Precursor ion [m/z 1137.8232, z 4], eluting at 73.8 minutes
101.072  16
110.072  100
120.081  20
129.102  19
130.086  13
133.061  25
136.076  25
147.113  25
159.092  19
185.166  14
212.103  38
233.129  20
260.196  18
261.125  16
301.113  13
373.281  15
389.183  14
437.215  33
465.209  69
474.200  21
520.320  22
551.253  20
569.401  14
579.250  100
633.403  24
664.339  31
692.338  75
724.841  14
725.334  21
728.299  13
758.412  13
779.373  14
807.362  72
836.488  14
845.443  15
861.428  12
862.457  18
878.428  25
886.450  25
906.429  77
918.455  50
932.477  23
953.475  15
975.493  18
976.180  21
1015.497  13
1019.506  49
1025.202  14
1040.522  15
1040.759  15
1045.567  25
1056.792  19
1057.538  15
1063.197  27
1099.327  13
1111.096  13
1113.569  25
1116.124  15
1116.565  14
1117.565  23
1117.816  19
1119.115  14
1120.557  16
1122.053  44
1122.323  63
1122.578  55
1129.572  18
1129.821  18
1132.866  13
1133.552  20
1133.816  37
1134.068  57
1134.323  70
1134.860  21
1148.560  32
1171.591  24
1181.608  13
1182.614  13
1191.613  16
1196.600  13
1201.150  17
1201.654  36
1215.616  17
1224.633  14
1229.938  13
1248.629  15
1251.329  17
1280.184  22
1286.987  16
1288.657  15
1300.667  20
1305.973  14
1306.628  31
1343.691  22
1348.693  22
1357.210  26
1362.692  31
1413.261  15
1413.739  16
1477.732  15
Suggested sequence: LGEHNIDVLEGNEQFINAAKIITH[Carbamidomethyl]PNFNGNTLDNDIM[Oxidation]LIK
Assignment confidence: 0.30
Alternatives: something else, 0.70
Assignments:
| m/z | ion |
|---|---|
| 101.072 | imm. Q |
| 110.072 | imm. H |
| 120.081 | imm. F |
| 129.102 | y1-H2O |
| 130.086 | y1-NH3 |
| 147.113 | y1 |
| 260.196 | y2 |
| 301.113 | int. EGN |
| 373.281 | y3 |
| 437.215 | b4 |
| 520.320 | y4 |
| 551.253 | b5 |
| 569.401 | y5-CH4SO |
| 633.403 | y5 |
| 664.339 | b6 |
| 779.373 | b7 |
| 845.443 | y7-NH3 |
| 862.457 | y7 |
| 878.428 | b8 |
| 1113.569 | y19-NH3^2+ |
| 1120.557 | b10 |
| 1122.053 | y19^2+ |
| 1133.552 | precursor-NH3^4+ |
| 1191.613 | y10 |
| 1201.150 | b22-H2O^2+ |
| 1201.654 | b22-H2O^2+ 13C |
| 1288.657 | y11-NH3 |
| 1305.973 | b35^3+ |
| 1348.693 | b24-H2O^2+ |
| 1362.692 | y12 |

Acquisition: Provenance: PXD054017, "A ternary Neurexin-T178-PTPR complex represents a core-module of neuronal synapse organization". Organisms in this study: Mus musculus and Rattus norvegicus. Sample details: genotype: T178B knockdown (shRNA); treatment: affinity purification with anti-PTPRS; method: Q Exactive HF-X, HCD top25. The sample was digested using trypsin.